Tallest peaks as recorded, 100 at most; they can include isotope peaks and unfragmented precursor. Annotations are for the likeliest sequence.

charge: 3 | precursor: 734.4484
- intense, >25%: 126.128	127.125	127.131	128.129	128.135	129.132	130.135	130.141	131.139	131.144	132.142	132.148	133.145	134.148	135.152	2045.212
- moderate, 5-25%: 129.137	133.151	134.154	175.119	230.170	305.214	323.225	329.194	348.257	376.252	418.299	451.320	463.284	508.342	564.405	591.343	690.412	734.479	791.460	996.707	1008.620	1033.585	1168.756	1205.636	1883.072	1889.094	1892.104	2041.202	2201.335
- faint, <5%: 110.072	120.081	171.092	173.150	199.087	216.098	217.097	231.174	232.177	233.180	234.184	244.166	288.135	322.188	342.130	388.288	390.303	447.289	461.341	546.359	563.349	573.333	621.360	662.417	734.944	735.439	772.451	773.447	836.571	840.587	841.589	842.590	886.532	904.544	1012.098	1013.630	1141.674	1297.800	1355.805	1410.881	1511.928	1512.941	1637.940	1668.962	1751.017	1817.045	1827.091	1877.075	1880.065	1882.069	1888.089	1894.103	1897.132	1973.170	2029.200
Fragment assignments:
* 451.320 = y1+
* 564.405 = y2+
* 996.707 = y3+
* 1168.756 = y5+
* 1297.800 = y6+
* 1410.881 = y7+
* 1511.928 = y8+
* 376.252 = b1+
* 463.284 = b2+
* 591.343 = b3+
* 690.412 = b4+
* 791.460 = b5+
* 904.544 = b6+
* 1033.585 = b7+
* 1205.636 = b9+
* 1637.940 = b10+
* 1751.017 = b11+
* 573.333 = b3-H2O+
* 773.447 = b5-H2O+
* 886.532 = b6-H2O+
* 348.257 = a1+
* 563.349 = a3+
* 662.417 = a4+
* 2201.335 = parent+
* 305.214 = whole tag
* 126.128 = reporter ion
* 127.125 = reporter ion
* 127.131 = reporter ion
* 128.129 = reporter ion
* 128.135 = reporter ion
* 129.132 = reporter ion
* 129.137 = reporter ion
* 130.135 = reporter ion
* 130.141 = reporter ion
* 131.139 = reporter ion
* 131.144 = reporter ion
* 132.142 = reporter ion
* 132.148 = reporter ion
* 133.145 = reporter ion
* 133.151 = reporter ion
* 134.148 = reporter ion
* 134.154 = reporter ion
* 135.152 = reporter ion
* 1512.941 = y8+ iso1
Peptide call: [TMTpro]-ASQVTLEGDK[TMTpro]LK[TMTpro]
Reliability: 99%
PTMs: a TMTpro tag on the N-terminus, a TMTpro tag on K10 and a TMTpro tag on K12; Monoisotopic mass: 2200.3249 Da; Explained intensity: 83%; Bonds covered: 10 of 11; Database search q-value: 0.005; Taxon: Homo sapiens; Precursor neutral mass: 2200.323 Da; Order not shown by the fragments: G8-D9

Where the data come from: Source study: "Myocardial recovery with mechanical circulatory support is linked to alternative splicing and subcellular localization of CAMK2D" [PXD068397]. Source organism: Homo sapiens. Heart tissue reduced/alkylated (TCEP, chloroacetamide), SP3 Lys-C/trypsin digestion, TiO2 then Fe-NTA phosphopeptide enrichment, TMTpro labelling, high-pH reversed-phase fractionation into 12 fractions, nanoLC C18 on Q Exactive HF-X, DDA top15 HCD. Digested with trypsin. MS instrument: Q Exactive HF-X. Fragments with a clear isotope pattern were recalculated as singly charged ions.